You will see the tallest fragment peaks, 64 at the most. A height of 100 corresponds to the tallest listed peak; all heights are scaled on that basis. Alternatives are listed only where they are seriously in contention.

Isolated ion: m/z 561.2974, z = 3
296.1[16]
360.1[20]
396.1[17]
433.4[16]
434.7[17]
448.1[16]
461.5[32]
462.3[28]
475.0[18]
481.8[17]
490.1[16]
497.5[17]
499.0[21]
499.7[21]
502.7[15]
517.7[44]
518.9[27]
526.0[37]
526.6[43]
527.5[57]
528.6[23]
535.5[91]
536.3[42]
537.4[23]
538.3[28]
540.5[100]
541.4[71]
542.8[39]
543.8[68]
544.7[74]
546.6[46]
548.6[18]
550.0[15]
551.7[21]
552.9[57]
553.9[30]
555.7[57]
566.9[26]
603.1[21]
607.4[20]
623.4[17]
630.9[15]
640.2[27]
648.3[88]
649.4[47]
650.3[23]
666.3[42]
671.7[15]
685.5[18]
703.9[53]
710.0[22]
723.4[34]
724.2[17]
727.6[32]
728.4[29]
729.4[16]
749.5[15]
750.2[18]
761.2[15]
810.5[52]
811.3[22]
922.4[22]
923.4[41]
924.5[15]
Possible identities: {"(cam)-RSFSILGNFQDGKR": "60%", "something unlisted": "40%"}
Observed mass: 1680.870 Da
Fragment annotation: 540.5: b9++; 535.5: b4; 648.3: b5; 649.4: b5 M+1; 517.7: y9++; 536.3: b4 M+1; 461.5: y8++ or y12+++; 360.1: y3; 750.2: y6; 448.1: b3

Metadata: Peptides were generated by digestion with trypsin. Fragmentation type: CID. Expect fragment mass errors of up to 0.5 m/z.